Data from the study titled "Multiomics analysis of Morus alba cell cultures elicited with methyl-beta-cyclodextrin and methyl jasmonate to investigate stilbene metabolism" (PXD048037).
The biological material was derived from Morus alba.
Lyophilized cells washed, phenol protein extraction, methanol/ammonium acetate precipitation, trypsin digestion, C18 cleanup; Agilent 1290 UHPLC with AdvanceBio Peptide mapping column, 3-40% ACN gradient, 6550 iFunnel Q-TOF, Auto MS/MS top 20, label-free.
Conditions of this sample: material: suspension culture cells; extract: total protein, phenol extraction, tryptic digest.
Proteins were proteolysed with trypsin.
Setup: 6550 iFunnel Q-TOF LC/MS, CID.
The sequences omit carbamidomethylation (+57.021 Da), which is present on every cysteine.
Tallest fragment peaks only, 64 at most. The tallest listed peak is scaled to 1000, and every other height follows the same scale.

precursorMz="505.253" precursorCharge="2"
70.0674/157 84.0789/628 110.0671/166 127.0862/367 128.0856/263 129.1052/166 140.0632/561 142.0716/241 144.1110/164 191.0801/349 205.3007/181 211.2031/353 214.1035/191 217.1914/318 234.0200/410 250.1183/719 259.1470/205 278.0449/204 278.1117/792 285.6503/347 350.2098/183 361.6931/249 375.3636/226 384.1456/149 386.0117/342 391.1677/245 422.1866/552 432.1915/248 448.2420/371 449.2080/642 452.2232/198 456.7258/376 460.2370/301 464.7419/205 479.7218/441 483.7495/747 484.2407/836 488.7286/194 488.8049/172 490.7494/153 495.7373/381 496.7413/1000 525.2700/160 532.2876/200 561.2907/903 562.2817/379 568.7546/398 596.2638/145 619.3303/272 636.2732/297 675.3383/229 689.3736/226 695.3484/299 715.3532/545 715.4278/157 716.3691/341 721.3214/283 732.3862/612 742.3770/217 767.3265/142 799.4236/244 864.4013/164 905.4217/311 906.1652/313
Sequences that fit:
#1 NYK(+43.01)GLEDK 0.85
Calculated mass: 1008.4876 Da | Cleavages seen: 4 of 7 | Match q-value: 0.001
Peak labels:
496.7413 prec-NH3²⁺
561.2907 y5
278.1117 b2
250.1183 a2
449.2080 b3
732.3862 y6
715.3532 y6-NH3
619.3303 b5
432.1915 b7²⁺